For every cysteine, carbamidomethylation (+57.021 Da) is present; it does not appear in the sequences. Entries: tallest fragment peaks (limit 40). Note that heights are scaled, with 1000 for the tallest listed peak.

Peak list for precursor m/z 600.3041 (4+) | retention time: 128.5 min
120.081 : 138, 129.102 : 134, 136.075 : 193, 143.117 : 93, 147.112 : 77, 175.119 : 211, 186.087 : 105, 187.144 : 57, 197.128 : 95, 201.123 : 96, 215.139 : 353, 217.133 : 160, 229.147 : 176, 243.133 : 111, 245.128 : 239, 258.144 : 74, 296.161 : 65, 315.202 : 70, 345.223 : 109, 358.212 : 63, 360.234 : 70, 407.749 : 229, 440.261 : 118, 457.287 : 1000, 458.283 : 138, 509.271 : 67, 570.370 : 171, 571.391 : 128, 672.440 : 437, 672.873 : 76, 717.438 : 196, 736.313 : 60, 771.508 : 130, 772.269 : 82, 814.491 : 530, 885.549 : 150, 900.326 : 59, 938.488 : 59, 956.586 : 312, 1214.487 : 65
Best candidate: SGINSLQWHM(+15.99)GEDIPFIPGKR
Reliability: fairly high
PTMs: oxidation on M10; Chemical formula: C107H164N30O31S; Theoretical neutral mass: 2397.1899 Da; Error: -1.1 ppm; Explained intensity: 53%; Observed mass: 2397.187 Da; Order not shown by the fragments: S1-I3, N4-D13, G19-K20
Ions assigned:
Imm-F 120.081
y1 175.119
internal SL 201.123
internal PF-CO 217.133
y4++ 229.147
internal PF 245.128
b3 258.144
internal IPF 358.212
y3 360.234
y7++ 407.749
y4-NH3 440.261
y4 457.287
y5 570.370
y6 717.438
b13++ 736.313
y7 814.491

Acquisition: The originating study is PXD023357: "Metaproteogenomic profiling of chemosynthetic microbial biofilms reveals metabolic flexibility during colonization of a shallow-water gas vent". Sample conditions: organism: microbial mat metagenome (Epsilon- and Gammaproteobacteria); material: filamentous microbial biofilm; setting: shallow-water marine gas vent, about 3 m depth; extract: total protein, Laemmli buffer and urea, in-gel trypsin digest; method: label-free nanoLC-MS/MS, C18, Q Exactive HF, data-dependent acquisition. Proteins were cut into peptides with trypsin.